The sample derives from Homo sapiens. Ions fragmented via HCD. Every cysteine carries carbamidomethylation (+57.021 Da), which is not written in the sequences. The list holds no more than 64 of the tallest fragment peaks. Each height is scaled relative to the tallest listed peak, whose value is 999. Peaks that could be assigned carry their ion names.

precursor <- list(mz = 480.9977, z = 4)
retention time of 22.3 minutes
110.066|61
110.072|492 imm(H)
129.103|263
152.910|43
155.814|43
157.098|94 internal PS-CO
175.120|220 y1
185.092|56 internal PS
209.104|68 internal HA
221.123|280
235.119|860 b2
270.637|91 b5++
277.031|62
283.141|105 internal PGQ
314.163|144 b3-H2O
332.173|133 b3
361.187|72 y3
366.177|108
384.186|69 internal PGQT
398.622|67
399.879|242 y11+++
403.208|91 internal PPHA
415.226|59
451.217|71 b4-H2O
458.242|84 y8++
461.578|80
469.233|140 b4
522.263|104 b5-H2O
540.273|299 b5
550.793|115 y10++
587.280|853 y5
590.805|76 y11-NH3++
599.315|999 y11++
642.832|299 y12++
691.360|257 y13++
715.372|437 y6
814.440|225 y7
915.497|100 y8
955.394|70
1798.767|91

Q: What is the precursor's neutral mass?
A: M = (m/z − 1.00728) × 4 = 1919.962 Da.

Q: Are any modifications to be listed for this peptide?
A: Modifications to report: none.

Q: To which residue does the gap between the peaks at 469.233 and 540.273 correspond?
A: The residue matching the gap of 71.040 is alanine (A), residue mass 71.037.

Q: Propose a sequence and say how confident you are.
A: HPPHAPSPGQTVKPEADR, 0.99

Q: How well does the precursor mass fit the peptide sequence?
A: +0.8 ppm, based on a calculated m/z of 480.9973.

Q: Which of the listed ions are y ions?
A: y1, y3, y5, y6, y7, y8, y10, y11, y12 and y13.